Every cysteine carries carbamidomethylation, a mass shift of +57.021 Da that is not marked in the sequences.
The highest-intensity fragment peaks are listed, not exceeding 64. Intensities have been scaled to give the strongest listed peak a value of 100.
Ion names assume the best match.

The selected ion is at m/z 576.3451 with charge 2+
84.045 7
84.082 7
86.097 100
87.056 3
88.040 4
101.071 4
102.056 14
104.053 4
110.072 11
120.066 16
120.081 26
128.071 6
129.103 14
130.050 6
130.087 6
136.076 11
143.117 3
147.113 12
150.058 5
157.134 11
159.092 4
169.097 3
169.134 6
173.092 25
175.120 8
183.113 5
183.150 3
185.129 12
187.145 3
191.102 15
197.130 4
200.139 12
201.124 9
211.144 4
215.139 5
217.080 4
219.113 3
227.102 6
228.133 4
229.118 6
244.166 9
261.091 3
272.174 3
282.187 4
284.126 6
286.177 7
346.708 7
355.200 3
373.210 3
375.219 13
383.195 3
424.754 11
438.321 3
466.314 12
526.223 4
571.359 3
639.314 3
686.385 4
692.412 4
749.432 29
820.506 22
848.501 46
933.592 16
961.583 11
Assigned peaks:
E-H2O immonium: 84.045
L/I immonium: 86.097
y1-H2O: 102.056
y1: 120.066
internal IA-CO: 157.134
internal VP-CO: 169.134
y2-H2O: 173.092
internal PL-CO: 183.150
internal IA: 185.129
y2: 191.102
internal VP: 197.130
internal PL: 211.144
internal PE: 227.102
b5^2: 282.187
internal PEG: 284.126
y3-H2O: 286.177
b6^2: 346.708
b7^2: 375.219
internal PEGV: 383.195
b8^2: 424.754
a4: 438.321
b4: 466.314
b6: 692.412
b7: 749.432
a8: 820.506
b8: 848.501
a9: 933.592
b9: 961.583
Call: RVPLPEGVIAT (confidence 99%)
Chemical formula: C52H90N14O15
Calculated mass: 1150.6710 Da
Explained intensity: 65%
Cleavages seen: 7 of 10
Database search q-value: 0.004
Protein's organism: Caenorhabditis elegans
Cleavage: one end was not made by the enzyme

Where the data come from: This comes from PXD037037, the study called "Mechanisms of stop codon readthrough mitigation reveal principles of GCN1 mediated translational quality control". The study covers Caenorhabditis elegans and Homo sapiens. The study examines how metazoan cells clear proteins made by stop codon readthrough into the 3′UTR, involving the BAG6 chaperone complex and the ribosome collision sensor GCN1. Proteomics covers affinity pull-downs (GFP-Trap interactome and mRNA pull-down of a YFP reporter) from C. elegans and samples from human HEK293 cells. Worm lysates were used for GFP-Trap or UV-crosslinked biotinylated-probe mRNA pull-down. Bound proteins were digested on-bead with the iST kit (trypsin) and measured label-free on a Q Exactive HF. Protein cleavage by trypsin. The instrument in this experiment was Q Exactive HF; ions were fragmented by HCD.